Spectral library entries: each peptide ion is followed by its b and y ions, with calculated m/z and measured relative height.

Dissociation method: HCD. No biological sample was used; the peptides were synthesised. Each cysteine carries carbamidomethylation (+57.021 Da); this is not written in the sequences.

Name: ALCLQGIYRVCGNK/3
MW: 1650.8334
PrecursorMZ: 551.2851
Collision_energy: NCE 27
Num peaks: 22
147.113 2 y1+
185.128 11 b2+
261.156 1 y2+
318.177 1 y3+
345.159 8 b3+
448.724 2 y7++
458.243 1 b4+
478.208 1 y4+
505.266 1 y8++
533.777 17 y9++
577.276 1 y5+
586.302 1 b5+
587.824 1 b10++
597.806 24 y10++
654.348 39 y11++
733.377 1 y6+
734.363 100 y12++
790.905 3 y13++
896.441 2 y7+
1009.525 1 y8+
1066.546 3 y9+
1194.605 1 y10+

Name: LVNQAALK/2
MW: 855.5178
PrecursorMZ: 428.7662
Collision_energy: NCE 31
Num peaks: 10
147.113 19 y1+
213.160 20 b2+
260.197 7 y2+
331.234 8 y3+
372.224 2 y7++
402.271 12 y4+
530.330 6 y5+
597.336 2 b6+
644.373 100 y6+
743.441 26 y7+

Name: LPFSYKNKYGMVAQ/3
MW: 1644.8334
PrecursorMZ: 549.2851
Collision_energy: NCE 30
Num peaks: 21
147.076 100 y1+
211.144 21 b2+
218.114 31 y2+
317.182 2 y3+
358.213 6 b3+
445.245 4 b4+
505.244 2 y5+
571.306 4 b9++
599.816 2 b10++
601.305 2 y10++
608.308 3 b5+
644.821 19 y11++
665.337 10 b11++
714.871 19 b12++
718.356 12 y12++
736.403 10 b6+
750.389 29 b13++
766.882 21 y13++
910.445 3 y8+
978.541 1 b8+
1288.635 1 y11+

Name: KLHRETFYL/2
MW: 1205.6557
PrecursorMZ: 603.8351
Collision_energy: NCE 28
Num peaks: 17
132.102 8 y1+
242.186 10 b2+
295.165 34 y2+
379.245 4 b3+
383.222 5 b6++
442.234 3 y3+
456.756 43 b7++
483.246 22 y7++
538.288 100 b8++
539.788 9 y8++
664.389 4 b5+
765.437 12 b6+
828.425 14 y6+
912.505 38 b7+
965.484 66 y7+
1075.568 16 b8+
1078.568 37 y8+

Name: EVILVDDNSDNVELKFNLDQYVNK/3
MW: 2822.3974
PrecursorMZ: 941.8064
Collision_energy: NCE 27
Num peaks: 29
147.113 3 y1+
229.118 70 b2+
261.156 20 y2+
342.202 68 b3+
360.224 9 y3+
455.286 28 b4+
523.287 9 y4+
554.355 8 b5+
651.346 15 y5+
691.377 4 y11++
755.899 4 y12++
766.373 7 y6+
805.433 3 y13++
862.454 6 y14++
879.457 7 y7+
919.968 4 y15++
963.484 7 y16++
993.500 9 y8+
1020.505 17 y17++
1078.019 27 y18++
1135.532 100 y19++
1140.568 18 y9+
1185.066 92 y20++
1214.554 2 b11+
1241.608 52 y21++
1268.663 11 y10+
1298.151 15 y22++
1381.747 8 y11+
1510.790 11 y12+

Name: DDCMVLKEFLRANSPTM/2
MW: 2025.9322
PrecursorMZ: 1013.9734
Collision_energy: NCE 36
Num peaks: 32
150.058 1 y1+
231.061 5 b2+
251.106 6 y2+
348.159 19 y3+
391.092 100 b3+
435.191 5 y4+
522.132 33 b4+
549.234 1 y5+
620.271 1 y6+
621.201 19 b5+
647.335 2 y11++
703.877 2 y12++
734.285 3 b6+
739.860 1 b12++
753.411 1 y13++
776.372 7 y7+
796.882 1 b13++
818.931 1 y14++
840.398 2 b14++
888.924 1 b15++
889.456 6 y8+
898.946 4 y15++
939.448 1 b16++
956.460 1 y16++
991.422 3 b8+
1036.524 12 y9+
1138.491 1 b9+
1165.567 18 y10+
1251.575 1 b10+
1293.662 13 y11+
1406.746 7 y12+
1505.814 1 y13+

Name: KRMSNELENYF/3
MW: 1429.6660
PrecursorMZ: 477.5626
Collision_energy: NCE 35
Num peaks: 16
166.086 100 y1+
252.142 1 b4++
285.203 2 b2+
309.163 2 b5++
329.150 7 y2+
373.684 17 b6++
430.226 22 b7++
494.748 16 b8++
503.276 2 b4+
551.769 19 b9++
617.319 3 b5+
633.301 3 b10++
746.361 12 b6+
859.445 5 b7+
988.488 5 b8+
1102.531 5 b9+

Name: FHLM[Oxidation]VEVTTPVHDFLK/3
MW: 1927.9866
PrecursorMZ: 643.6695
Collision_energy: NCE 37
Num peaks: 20
147.113 28 y1+
260.197 4 y2+
285.135 95 b2+
330.179 5 y5++
387.186 14 b6++
398.219 48 b3+
407.265 20 y3+
428.240 28 y7++
522.292 27 y4+
545.254 46 b4+
644.323 67 b5+
659.351 69 y5+
758.420 25 y6+
773.365 64 b6+
855.472 100 y7+
872.433 22 b7+
956.520 21 y8+
973.481 5 b8+
1057.568 20 y9+
1156.636 5 y10+

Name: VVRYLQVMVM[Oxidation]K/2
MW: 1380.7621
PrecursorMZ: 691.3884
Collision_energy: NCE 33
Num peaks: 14
147.113 100 y1+
294.148 60 y2+
355.245 9 b3+
380.229 9 b6++
393.217 15 y3+
429.763 29 b7++
495.284 21 b8++
524.257 12 y4+
544.818 10 b9++
759.451 34 b6+
858.520 62 b7+
989.560 80 b8+
1088.629 94 b9+
1235.664 16 b10+

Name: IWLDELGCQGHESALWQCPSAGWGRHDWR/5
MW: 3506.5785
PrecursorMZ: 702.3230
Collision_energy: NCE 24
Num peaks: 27
175.119 2 y1+
300.171 17 b2+
361.198 16 y2+
413.255 2 b3+
442.215 15 y11+++
495.558 9 y12+++
528.282 2 b4+
535.257 2 y8++
538.244 5 y13+++
570.776 2 y9++
600.271 3 y14+++
614.292 5 y10++
657.324 3 b5+
662.818 100 y11++
742.834 42 y12++
769.385 1 y5+
798.363 5 y20+++
798.859 21 b14++
806.863 14 y13++
855.401 16 b15++
899.903 2 y14++
913.400 3 y23+++
948.441 6 b16++
951.094 2 y24+++
1012.470 3 b17++
1012.486 3 y7+
1709.795 1 b15+

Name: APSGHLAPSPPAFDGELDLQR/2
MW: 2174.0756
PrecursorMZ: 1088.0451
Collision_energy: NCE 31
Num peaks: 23
169.097 3 b2+
175.119 20 y1+
303.178 4 y2+
416.262 28 y3+
450.210 28 b5+
563.294 57 b6+
634.331 74 b7+
679.341 5 y12++
806.902 4 y15++
818.416 15 b9+
830.437 39 y7+
931.973 4 y17++
945.464 3 y8+
960.484 5 y18++
1052.526 8 y20++
1083.558 5 b12+
1092.532 4 y9+
1260.622 6 y11+
1357.675 27 y12+
1444.707 5 y13+
1541.759 100 y14+
1612.797 37 y15+
1725.881 10 y16+